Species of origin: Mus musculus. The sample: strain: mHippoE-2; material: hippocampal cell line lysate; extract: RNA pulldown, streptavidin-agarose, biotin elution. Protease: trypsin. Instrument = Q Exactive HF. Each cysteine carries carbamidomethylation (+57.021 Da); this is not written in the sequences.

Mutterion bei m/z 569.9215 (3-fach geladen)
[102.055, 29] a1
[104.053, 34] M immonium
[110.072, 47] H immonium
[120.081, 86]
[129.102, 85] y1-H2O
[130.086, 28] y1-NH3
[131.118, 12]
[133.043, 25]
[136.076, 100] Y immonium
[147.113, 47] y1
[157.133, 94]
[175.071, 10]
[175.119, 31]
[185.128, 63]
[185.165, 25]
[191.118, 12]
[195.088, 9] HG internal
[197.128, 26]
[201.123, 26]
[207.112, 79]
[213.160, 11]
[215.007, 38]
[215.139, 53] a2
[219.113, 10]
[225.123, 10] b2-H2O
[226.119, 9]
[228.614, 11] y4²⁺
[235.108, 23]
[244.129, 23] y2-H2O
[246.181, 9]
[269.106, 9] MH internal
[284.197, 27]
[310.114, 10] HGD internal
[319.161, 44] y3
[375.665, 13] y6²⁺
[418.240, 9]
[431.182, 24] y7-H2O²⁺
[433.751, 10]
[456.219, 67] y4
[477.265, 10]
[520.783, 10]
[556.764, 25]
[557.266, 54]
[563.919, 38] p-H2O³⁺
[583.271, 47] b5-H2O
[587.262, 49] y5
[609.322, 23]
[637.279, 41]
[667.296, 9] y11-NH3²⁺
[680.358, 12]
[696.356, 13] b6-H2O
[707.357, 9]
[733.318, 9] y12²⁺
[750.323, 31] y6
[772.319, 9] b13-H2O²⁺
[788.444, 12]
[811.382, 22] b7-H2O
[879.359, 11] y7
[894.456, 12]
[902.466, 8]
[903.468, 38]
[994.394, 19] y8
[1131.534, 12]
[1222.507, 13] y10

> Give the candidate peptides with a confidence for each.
{"ELDKDLDEYMHGDK": "firm, 99%"}

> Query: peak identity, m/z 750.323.
m/z: 750.323 | Ion: y6 | Description: the last 6 residues (YMHGDK), charge 1+